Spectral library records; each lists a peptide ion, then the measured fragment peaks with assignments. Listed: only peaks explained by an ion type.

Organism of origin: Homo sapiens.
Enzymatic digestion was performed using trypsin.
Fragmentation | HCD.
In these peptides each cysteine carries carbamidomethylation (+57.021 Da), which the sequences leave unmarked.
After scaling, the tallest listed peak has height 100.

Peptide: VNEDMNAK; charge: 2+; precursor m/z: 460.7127
mz[101.108]=9 "imm(K)" | mz[102.055]=21 "imm(E)" | mz[129.103]=100 "y1-H2O" | mz[130.087]=56 "y1-NH3"
mz[147.113]=84 "y1" | mz[197.092]=17 "b2-NH3" | mz[214.118]=18 "b2" | mz[218.151]=19 "y2"
mz[332.193]=19 "y3" | mz[463.233]=21 "y4" | mz[578.256]=24 "y5" | mz[707.302]=42 "y6"
mz[804.317]=26 "y7-NH3" | mz[821.348]=50 "y7"
Posterior probability: 0.99